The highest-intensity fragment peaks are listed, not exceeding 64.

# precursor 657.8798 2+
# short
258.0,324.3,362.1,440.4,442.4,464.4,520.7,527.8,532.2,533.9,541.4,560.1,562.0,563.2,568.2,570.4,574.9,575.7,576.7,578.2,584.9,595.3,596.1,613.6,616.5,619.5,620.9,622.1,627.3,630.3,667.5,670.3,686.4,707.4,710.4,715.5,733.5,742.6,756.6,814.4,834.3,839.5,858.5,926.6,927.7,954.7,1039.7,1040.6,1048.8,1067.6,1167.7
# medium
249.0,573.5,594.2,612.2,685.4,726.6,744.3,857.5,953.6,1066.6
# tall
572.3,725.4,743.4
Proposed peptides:
1) TGLSVTAIPIITE, 0.99
PTMs: none | Chemical formula: C59H103N13O20 | Share of listed intensity explained: 75% | Protein: MICOS complex subunit mic60 (mic60, O59725) | Protein positions: 196-208 | Species: Schizosaccharomyces pombe | Precursor neutral mass: 1313.745 Da | Residues whose order the peaks leave open: T1-V5, T6-A7, P9-I10
Fragment annotation:
y2+: 249.0
y3+: 362.1
y5+: 572.3
y5+ M+1: 573.5
b7-H2O+: 612.2
b7+: 630.3
y6+: 685.4
y6+ M+1: 686.4
a8+: 715.5
b8-H2O+: 725.4
b8-H2O+ M+1: 726.6
b8+: 743.4
b8+ M+1: 744.3
y8+: 857.5
y8+ M+1: 858.5
b10+: 953.6
b10+ M+1: 954.7
b11+: 1066.6
b11+ M+1: 1067.6
b12+: 1167.7

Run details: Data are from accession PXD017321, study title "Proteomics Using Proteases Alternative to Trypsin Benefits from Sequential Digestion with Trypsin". The sample under study is from Schizosaccharomyces pombe OY26. Recorded for this sample: strain: oy26; material: whole cell lysate; extract: in-gel digest with GluC. The digesting enzyme was Glu-C. Fragmentation: CID; instrument: LTQ Orbitrap Elite. The fragment scans are low resolution (about ±0.5 m/z).